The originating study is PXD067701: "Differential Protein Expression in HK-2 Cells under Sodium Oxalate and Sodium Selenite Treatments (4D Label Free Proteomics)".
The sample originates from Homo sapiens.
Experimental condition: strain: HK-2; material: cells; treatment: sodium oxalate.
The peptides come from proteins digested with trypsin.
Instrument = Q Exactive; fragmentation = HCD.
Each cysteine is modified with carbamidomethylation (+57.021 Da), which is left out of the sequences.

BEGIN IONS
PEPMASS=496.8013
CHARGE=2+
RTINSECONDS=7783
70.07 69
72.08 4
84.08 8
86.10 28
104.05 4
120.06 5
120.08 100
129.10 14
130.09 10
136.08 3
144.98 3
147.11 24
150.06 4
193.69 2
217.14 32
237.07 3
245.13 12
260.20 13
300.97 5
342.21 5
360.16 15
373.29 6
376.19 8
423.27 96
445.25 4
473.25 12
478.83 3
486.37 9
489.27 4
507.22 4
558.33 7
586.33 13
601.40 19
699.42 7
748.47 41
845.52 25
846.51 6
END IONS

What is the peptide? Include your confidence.
FPFDLLLK (99%)

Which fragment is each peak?
imm F (120.08), y7^2 (423.27), imm P (70.07), y6 (748.47), a2 (217.14), imm L/I (86.10), y7 (845.52), y1 (147.11), y5 (601.40), y1-18 (129.10), y2 (260.20), int. PFDLL (586.33), int. PFDL (473.25), b2 (245.13), y1-17 (130.09), y4 (486.37), imm K-17 (84.08), int. PFDLLL (699.42), y3 (373.29), int. DLL (342.21)

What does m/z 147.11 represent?
m/z 147.11 is assigned as y1, that is, the last residue (K), charge 1+.